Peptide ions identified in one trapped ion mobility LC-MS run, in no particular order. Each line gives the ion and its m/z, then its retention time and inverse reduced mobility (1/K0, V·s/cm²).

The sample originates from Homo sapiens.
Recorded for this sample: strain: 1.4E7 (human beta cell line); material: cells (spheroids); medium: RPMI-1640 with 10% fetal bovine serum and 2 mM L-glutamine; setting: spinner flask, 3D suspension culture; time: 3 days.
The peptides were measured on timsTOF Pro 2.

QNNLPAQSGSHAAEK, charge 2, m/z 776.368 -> 1/K0 1.011, RT 5.8 min
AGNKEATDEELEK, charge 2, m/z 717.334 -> 1/K0 0.991, RT 6.3 min
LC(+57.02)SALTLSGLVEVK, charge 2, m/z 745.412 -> 1/K0 1.028, RT 36.1 min
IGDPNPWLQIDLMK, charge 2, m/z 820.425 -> 1/K0 1.068, RT 39.9 min
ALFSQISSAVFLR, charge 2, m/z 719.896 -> 1/K0 0.999, RT 40.0 min
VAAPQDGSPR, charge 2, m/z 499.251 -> 1/K0 0.822, RT 6.3 min
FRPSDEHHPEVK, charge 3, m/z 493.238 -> 1/K0 0.770, RT 6.1 min
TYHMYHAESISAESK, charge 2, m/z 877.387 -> 1/K0 1.077, RT 10.8 min
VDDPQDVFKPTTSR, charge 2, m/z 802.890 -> 1/K0 1.043, RT 18.1 min
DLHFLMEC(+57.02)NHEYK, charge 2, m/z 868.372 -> 1/K0 1.098, RT 24.9 min
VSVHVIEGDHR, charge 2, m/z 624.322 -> 1/K0 0.934, RT 9.4 min
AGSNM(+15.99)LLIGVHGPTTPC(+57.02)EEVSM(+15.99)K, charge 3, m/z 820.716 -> 1/K0 0.928, RT 24.4 min
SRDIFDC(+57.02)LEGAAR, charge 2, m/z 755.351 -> 1/K0 1.007, RT 29.0 min
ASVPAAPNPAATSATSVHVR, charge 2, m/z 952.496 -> 1/K0 1.156, RT 16.8 min
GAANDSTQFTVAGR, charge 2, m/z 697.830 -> 1/K0 0.952, RT 14.6 min
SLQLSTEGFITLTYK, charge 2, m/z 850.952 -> 1/K0 1.166, RT 38.1 min
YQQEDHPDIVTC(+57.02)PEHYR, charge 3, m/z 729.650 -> 1/K0 0.953, RT 14.6 min
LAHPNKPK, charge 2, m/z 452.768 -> 1/K0 0.794, RT 4.0 min
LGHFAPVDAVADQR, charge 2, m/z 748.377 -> 1/K0 1.037, RT 20.6 min
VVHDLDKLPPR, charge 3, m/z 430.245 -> 1/K0 0.778, RT 11.9 min
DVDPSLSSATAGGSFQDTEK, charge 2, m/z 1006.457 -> 1/K0 1.153, RT 22.5 min
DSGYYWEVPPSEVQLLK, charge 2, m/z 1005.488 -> 1/K0 1.167, RT 38.2 min
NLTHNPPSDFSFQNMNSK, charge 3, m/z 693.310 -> 1/K0 0.840, RT 22.6 min
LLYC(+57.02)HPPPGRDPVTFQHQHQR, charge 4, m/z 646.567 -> 1/K0 0.900, RT 13.0 min
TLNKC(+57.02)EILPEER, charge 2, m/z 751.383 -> 1/K0 1.014, RT 15.8 min
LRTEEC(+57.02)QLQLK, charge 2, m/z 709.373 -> 1/K0 1.007, RT 13.8 min
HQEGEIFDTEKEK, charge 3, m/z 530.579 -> 1/K0 0.822, RT 9.8 min
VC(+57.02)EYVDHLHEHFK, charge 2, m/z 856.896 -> 1/K0 1.076, RT 14.1 min
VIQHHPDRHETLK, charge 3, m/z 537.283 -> 1/K0 0.773, RT 4.6 min
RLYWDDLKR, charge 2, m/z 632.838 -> 1/K0 0.942, RT 18.5 min
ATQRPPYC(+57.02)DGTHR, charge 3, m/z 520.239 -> 1/K0 0.789, RT 5.9 min
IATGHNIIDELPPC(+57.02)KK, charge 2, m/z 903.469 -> 1/K0 1.152, RT 19.8 min
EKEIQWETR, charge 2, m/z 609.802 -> 1/K0 0.908, RT 12.5 min
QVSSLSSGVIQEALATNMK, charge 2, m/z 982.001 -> 1/K0 1.184, RT 35.7 min
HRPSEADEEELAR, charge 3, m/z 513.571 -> 1/K0 0.808, RT 7.5 min
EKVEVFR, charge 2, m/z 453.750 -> 1/K0 0.782, RT 10.7 min
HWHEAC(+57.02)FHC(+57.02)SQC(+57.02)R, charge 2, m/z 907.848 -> 1/K0 1.089, RT 7.4 min
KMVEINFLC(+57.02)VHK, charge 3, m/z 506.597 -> 1/K0 0.765, RT 26.7 min
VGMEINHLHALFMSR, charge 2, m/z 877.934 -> 1/K0 1.141, RT 30.7 min
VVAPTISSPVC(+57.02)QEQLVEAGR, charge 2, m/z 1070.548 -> 1/K0 1.203, RT 29.3 min
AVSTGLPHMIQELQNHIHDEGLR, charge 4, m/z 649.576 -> 1/K0 0.859, RT 35.1 min
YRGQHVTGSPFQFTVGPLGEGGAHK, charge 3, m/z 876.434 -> 1/K0 1.080, RT 25.9 min
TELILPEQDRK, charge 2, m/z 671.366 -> 1/K0 0.974, RT 17.0 min
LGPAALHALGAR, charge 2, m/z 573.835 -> 1/K0 0.919, RT 20.7 min
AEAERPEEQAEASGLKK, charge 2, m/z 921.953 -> 1/K0 1.106, RT 7.7 min
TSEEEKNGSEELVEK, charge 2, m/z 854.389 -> 1/K0 1.064, RT 8.2 min
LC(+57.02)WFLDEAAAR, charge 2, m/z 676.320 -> 1/K0 0.937, RT 35.8 min